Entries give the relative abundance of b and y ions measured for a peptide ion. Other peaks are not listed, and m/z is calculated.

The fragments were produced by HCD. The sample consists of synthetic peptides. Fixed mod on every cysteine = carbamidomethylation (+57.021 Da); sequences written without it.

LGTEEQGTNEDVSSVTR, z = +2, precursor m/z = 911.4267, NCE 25
{175.119, 9} [y1]
{276.167, 10} [y2]
{375.235, 11} [y3]
{401.203, 7} [b4]
{462.267, 16} [y4]
{530.246, 18} [b5]
{549.299, 37} [y5]
{648.367, 17} [y6]
{658.304, 15} [b6]
{711.329, 8} [y13 2+]
{763.394, 21} [y7]
{826.374, 14} [y15 2+]
{854.885, 9} [y16 2+]
{892.437, 15} [y8]
{1006.480, 38} [y9]
{1107.528, 21} [y10]
{1164.549, 100} [y11]
{1174.486, 8} [b11]
{1273.554, 8} [b12]
{1292.608, 48} [y12]
{1421.650, 27} [y13]

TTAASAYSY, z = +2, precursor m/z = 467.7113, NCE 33
{182.081, 100} [y1]
{269.113, 40} [y2]
{503.246, 35} [b6]
{666.309, 41} [b7]
{753.341, 14} [b8]

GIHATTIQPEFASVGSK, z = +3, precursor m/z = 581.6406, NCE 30
{147.113, 6} [y1]
{171.113, 3} [b2]
{234.145, 3} [y2]
{291.166, 13} [y3]
{308.172, 11} [b3]
{347.698, 5} [b7 2+]
{348.190, 2} [y7 2+]
{379.209, 13} [b4]
{390.235, 10} [y4]
{411.727, 5} [b8 2+]
{460.253, 2} [b9 2+]
{461.237, 71} [y9 2+]
{477.267, 20} [y5]
{480.257, 12} [b5]
{548.304, 26} [y6]
{581.304, 50} [b6]
{581.809, 12} [y11 2+]
{598.309, 1} [b11 2+]
{694.388, 27} [b7]
{695.372, 52} [y7]
{822.447, 21} [b8]
{824.415, 16} [y8]
{921.468, 100} [y9]
{1048.542, 1} [b10]
{1049.526, 3} [y10]

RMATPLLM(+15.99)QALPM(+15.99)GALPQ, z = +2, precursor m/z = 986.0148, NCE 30
{147.076, 14} [y1]
{244.129, 100} [y2]
{357.213, 8} [y3]
{359.186, 3} [b3]
{460.234, 7} [b4]
{529.778, 1} [b9 2+]
{557.286, 1} [b5]
{565.296, 8} [b10 2+]
{621.839, 3} [b11 2+]
{670.365, 5} [b12 2+]
{670.370, 5} [b6]
{729.360, 12} [y7]
{772.393, 2} [b14 2+]
{783.455, 5} [b7]
{807.912, 4} [b15 2+]
{842.444, 1} [y8]
{864.454, 2} [b16 2+]
{930.490, 3} [b8]
{1058.549, 2} [b9]
{1129.586, 4} [b10]
{1242.670, 41} [b11]
{1486.758, 1} [b13]
{1614.816, 1} [b15]
{1727.901, 10} [b16]

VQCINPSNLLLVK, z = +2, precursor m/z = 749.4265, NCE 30
{147.113, 14} [y1]
{228.134, 60} [b2]
{246.181, 9} [y2]
{359.265, 10} [y3]
{388.165, 75} [b3]
{472.349, 8} [y4]
{499.306, 3} [y9 2+]
{501.249, 8} [b4]
{585.433, 3} [y5]
{615.292, 5} [b5]
{635.863, 4} [y11 2+]
{699.476, 4} [y6]
{699.892, 3} [y12 2+]
{712.345, 1} [b6]
{786.508, 6} [y7]
{799.377, 3} [b7]
{883.561, 100} [y8]
{997.604, 73} [y9]
{1026.504, 3} [b9]
{1110.688, 33} [y10]
{1139.588, 3} [b10]
{1252.672, 1} [b11]
{1270.719, 64} [y11]

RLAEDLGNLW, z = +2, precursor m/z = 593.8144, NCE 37
{205.097, 52} [y1]
{270.192, 3} [b2]
{293.153, 1} [b5 2+]
{318.181, 14} [y2]
{341.230, 5} [b3]
{349.695, 1} [b6 2+]
{378.206, 1} [b7 2+]
{435.227, 1} [b8 2+]
{470.272, 11} [b4]
{491.769, 7} [b9 2+]
{585.299, 93} [b5]
{698.383, 19} [b6]
{755.405, 33} [b7]
{869.448, 100} [b8]
{982.532, 14} [b9]

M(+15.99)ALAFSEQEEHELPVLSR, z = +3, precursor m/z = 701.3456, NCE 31
{175.119, 12} [y1]
{219.080, 70} [b2]
{262.151, 9} [y2]
{332.164, 67} [b3]
{375.235, 9} [y3]
{403.201, 11} [b4]
{474.303, 4} [y4]
{475.775, 7} [y8 2+]
{540.296, 4} [y9 2+]
{571.356, 68} [y5]
{637.301, 4} [b6]
{668.846, 9} [y11 2+]
{684.440, 27} [y6]
{733.368, 16} [y12 2+]
{776.884, 43} [y13 2+]
{813.483, 33} [y7]
{850.418, 67} [y14 2+]
{885.936, 100} [y15 2+]
{942.479, 45} [y16 2+]
{950.542, 31} [y8]
{977.997, 10} [y17 2+]
{1079.584, 18} [y9]
{1208.627, 12} [y10]
{1336.686, 6} [y11]
{1552.760, 5} [y13]

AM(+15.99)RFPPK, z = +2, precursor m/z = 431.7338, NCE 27
{147.113, 19} [y1]
{244.166, 41} [y2]
{261.628, 36} [b4 2+]
{310.155, 100} [b5 2+]
{341.218, 38} [y3]
{358.681, 22} [b6 2+]
{375.181, 20} [b3]
{396.215, 6} [y6 2+]
{522.249, 64} [b4]
{619.302, 22} [b5]
{644.388, 6} [y5]

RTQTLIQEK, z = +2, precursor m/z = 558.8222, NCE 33
{147.113, 39} [y1]
{244.135, 3} [b4 2+]
{259.153, 3} [y4 2+]
{276.155, 30} [y2]
{300.677, 8} [b5 2+]
{357.219, 7} [b6 2+]
{404.214, 15} [y3]
{421.248, 2} [b7 2+]
{485.769, 2} [b8 2+]
{487.262, 27} [b4]
{517.298, 9} [y4]
{600.346, 85} [b5]
{630.382, 2} [y5]
{713.430, 100} [b6]
{731.430, 4} [y6]
{841.489, 58} [b7]
{859.488, 1} [y7]
{960.536, 2} [y8]
{970.532, 31} [b8]

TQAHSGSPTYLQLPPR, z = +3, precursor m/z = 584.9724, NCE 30
{175.119, 27} [y1]
{230.114, 3} [b2]
{272.172, 8} [y2]
{369.224, 100} [y3]
{434.201, 9} [b9 2+]
{438.210, 2} [b4]
{482.309, 61} [y4]
{515.733, 18} [b10 2+]
{572.275, 12} [b11 2+]
{610.367, 75} [y5]
{636.304, 5} [b12 2+]
{669.295, 24} [b7]
{723.451, 26} [y6]
{726.883, 8} [y13 2+]
{867.396, 29} [b9]
{886.515, 5} [y7]
{1030.459, 37} [b10]
{1143.543, 10} [b11]
{1271.601, 4} [b12]

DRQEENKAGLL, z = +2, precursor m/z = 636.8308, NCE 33
{132.102, 12} [y1]
{245.186, 22} [y2]
{272.135, 17} [b2]
{302.207, 3} [y3]
{373.245, 4} [y4]
{400.194, 11} [b3]
{450.712, 21} [b7 2+]
{486.231, 79} [b8 2+]
{501.340, 9} [y5]
{514.741, 100} [b9 2+]
{529.237, 34} [b4]
{571.283, 45} [b10 2+]
{579.317, 42} [y10 2+]
{615.382, 5} [y6]
{658.279, 60} [b5]
{772.322, 76} [b6]
{873.468, 3} [y8]
{900.417, 69} [b7]
{971.454, 20} [b8]
{1028.476, 16} [b9]

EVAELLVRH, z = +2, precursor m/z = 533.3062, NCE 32
{156.077, 31} [y1]
{229.118, 26} [b2]
{300.155, 10} [b3]
{312.178, 18} [y2]
{319.211, 6} [y5 2+]
{383.732, 4} [y6 2+]
{411.246, 34} [y3]
{419.251, 17} [y7 2+]
{429.198, 8} [b4]
{468.785, 4} [y8 2+]
{524.330, 60} [y4]
{542.282, 4} [b5]
{637.414, 61} [y5]
{655.366, 2} [b6]
{766.457, 44} [y6]
{837.494, 100} [y7]
{910.536, 8} [b8]
{936.562, 2} [y8]

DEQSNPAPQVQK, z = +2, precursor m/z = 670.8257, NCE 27
{147.113, 6} [y1]
{245.077, 11} [b2]
{275.171, 7} [y2]
{373.135, 19} [b3]
{374.240, 6} [y3]
{384.224, 3} [y7 2+]
{441.246, 1} [y8 2+]
{460.167, 9} [b4]
{502.298, 1} [y4]
{548.791, 5} [y10 2+]
{574.210, 7} [b5]
{599.351, 46} [y5]
{670.388, 9} [y6]
{671.263, 1} [b6]
{742.300, 5} [b7]
{767.441, 100} [y7]
{839.353, 1} [b8]
{881.484, 15} [y8]
{967.412, 1} [b9]
{968.516, 20} [y9]
{1066.480, 2} [b10]
{1096.575, 2} [y10]
{1194.539, 1} [b11]

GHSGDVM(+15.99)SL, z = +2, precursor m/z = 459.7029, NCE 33
{110.071, 4} [immonium H]
{132.102, 30} [y1]
{195.088, 37} [b2]
{219.134, 52} [y2]
{277.122, 3} [b6 2+]
{282.120, 10} [b3]
{350.640, 7} [b7 2+]
{366.169, 2} [y3]
{394.156, 1} [b8 2+]
{454.168, 31} [b5]
{553.237, 100} [b6]
{637.286, 4} [y6]
{700.272, 19} [b7]
{787.304, 6} [b8]